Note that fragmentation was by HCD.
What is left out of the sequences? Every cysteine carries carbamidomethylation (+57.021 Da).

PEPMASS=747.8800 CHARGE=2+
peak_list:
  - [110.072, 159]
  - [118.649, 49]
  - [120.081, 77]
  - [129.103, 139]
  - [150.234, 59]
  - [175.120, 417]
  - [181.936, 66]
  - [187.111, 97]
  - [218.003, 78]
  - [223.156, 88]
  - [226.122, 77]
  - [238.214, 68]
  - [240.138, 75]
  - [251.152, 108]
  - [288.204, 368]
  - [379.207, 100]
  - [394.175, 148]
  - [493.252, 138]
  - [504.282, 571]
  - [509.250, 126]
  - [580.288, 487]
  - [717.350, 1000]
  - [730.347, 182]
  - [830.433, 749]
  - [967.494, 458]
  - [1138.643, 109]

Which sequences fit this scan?
- GVSNGLHLHSNGFR: 90%

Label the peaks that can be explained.
110.07,immonium H
120.08,immonium F
129.10,a2
175.12,y1
187.11,internal VS
223.16,internal LH-28
226.12,b3-18
251.15,internal LH
379.21,y3
493.25,y4
580.29,y5
717.35,y6
830.43,y7
967.49,y8

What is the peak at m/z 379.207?
m/z 379.207 is due to y3, that is, the last 3 residues (GFR), charge 1+.

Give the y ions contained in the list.
y1, y3, y4, y5, y6, y7 and y8.